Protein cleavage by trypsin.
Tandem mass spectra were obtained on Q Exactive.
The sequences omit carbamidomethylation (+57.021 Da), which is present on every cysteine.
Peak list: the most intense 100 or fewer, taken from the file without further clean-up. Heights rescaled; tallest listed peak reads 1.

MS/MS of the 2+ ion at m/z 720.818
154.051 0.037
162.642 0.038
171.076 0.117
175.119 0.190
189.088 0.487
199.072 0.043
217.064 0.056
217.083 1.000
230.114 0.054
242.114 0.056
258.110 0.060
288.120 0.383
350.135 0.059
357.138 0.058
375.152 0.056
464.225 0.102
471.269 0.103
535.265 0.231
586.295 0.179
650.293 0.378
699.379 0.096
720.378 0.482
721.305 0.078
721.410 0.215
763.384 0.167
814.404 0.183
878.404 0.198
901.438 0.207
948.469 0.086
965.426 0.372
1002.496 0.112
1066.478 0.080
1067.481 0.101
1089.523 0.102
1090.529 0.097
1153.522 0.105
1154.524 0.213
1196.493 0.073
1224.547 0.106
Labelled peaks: 175.119 (y(1) +R), 464.225 (y(4) +AM[Oxidation]A), 535.265 (y(5) +A), 650.293 (y(6) +D), 763.384 (y(7) +I), 878.404 (y(8) +D), 965.426 (y(9) +S), 1066.478 (y(10) +T), 1153.522 (y(11) +S), 1224.547 (y(12) +A), 217.083 (b(2) +SE), 288.120 (b(3) +A), 375.152 (b(4) +S), 471.269 (y(5)-CH4SO), 586.295 (y(6)-CH4SO), 699.379 (y(7)-CH4SO), 814.404 (y(8)-CH4SO), 901.438 (y(9)-CH4SO), 1089.523 (y(11)-CH4SO), 199.072 (b(2)-H2O), 357.138 (b(4)-H2O), 189.088 (a(2)), 258.110 (int(DAA)), 1067.481 (y(10) 13C), 1090.529 (y(11)-CH4SO 13C)
Interpretation: SEASTSDIDAAM[Oxidation]AR
Match probability: 0.99
Runners-up: n/a
Theoretical neutral mass: 1439.6198 Da
Explained intensity: 75%
Cleavages seen: 10 of 13
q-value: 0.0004
Observed mass: 1439.621 Da
Residues the ladder does not order: S1-E2, A11-A13